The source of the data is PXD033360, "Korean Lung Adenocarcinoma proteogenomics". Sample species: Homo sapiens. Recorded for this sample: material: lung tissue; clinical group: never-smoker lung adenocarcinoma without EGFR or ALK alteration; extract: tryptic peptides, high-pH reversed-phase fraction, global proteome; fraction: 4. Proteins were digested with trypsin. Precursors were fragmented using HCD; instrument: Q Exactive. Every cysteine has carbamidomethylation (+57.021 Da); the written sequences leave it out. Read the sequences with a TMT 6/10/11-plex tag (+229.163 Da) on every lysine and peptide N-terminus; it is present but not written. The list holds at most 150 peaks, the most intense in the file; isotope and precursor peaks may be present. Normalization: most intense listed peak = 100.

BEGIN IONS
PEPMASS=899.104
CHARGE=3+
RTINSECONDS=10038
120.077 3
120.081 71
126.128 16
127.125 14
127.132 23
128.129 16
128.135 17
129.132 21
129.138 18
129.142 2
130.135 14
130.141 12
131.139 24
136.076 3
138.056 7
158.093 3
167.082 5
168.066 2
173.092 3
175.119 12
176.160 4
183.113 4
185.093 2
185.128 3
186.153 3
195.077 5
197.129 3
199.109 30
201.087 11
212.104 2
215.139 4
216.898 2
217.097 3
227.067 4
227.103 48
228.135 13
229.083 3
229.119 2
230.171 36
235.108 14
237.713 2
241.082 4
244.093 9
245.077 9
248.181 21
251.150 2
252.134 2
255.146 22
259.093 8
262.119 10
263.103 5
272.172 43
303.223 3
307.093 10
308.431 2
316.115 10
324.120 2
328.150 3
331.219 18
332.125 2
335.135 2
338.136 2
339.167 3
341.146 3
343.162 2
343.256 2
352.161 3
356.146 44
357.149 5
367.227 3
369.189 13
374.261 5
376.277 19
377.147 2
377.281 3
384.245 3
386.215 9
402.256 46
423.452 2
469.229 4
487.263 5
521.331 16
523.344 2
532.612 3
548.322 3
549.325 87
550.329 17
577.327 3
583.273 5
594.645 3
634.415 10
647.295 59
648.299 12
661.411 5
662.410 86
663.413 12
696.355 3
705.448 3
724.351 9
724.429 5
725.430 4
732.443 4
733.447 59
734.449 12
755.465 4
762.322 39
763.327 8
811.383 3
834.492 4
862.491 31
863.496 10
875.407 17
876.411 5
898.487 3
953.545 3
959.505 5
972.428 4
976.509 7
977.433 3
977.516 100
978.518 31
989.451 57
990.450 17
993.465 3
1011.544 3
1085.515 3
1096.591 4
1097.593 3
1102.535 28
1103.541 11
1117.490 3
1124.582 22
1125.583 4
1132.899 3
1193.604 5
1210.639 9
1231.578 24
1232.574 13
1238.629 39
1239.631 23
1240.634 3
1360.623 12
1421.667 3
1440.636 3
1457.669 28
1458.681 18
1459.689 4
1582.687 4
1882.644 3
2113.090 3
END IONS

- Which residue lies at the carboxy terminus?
  Arginine, R.

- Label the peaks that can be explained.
  immonium F = 120.081, reporter = 126.128, reporter = 127.125, reporter = 127.132, reporter = 128.129, reporter = 128.135, reporter = 129.132, reporter = 129.138, reporter = 129.142, reporter = 130.135, reporter = 130.141, reporter = 131.139, y1-NH3 = 158.093, internal-AE-CO = 173.092, y1 = 175.119, internal-LA = 185.128, internal-PE-CO = 199.109, internal-AE = 201.087, internal-NP = 212.104, internal-ED-H2O = 227.067, internal-PE = 227.103, internal-IN = 228.135, internal-LD = 229.119, tag ion = 230.171, internal-DF-CO = 235.108, internal-EE-H2O = 241.082, internal-ED = 245.077, y2-NH3 = 255.146, internal-EE = 259.093, internal-FN = 262.119, internal-DF = 263.103, y2 = 272.172, a1 = 303.223, internal-AED = 316.115, b1 = 331.219, internal-PEE-H2O = 338.136, internal-NPE = 341.146, internal-NLD = 343.162, internal-PEE = 356.146, internal-PEE 13C = 357.149, y3-NH3 = 369.189, a2 = 374.261, internal-DFN = 377.147, b2-H2O = 384.245, y3 = 386.215, b2 = 402.256, internal-PEEI = 469.229, y4 = 487.263, a3 = 521.331, b3 = 549.325, b3 13C = 550.329, internal-PEEIN = 583.273, a4 = 634.415, y5 = 647.295, y5 13C = 648.299, b4 = 662.410, b4 13C = 663.413, internal-PEEINL = 696.355, a5 = 705.448, b5 = 733.447, b5 13C = 734.449, y6 = 762.322, y6 13C = 763.327, a6 = 834.492, b6 = 862.491, b6 13C = 863.496, y7 = 875.407, y7 13C = 876.411, b7-H2O = 959.505, y8-NH3 = 972.428, b7 = 977.516, b7 13C = 978.518, y8 = 989.451, y8 13C = 990.450, y9-NH3 = 1085.515, a8 = 1096.591, a8 13C = 1097.593, y9 = 1102.535, y9 13C = 1103.541, b8 = 1124.582, b8 13C = 1125.583, a9 = 1210.639, y10 = 1231.578, y10 13C = 1232.574, b9 = 1238.629, b9 13C = 1239.631, b9 13C2 = 1240.634, y11 = 1360.623, y12-NH3 = 1440.636, y12 = 1457.669, y12 13C = 1458.681, y12 13C2 = 1459.689

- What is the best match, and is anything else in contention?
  {"TAFLAEDFNPEEINLDCTNPR": "very high"}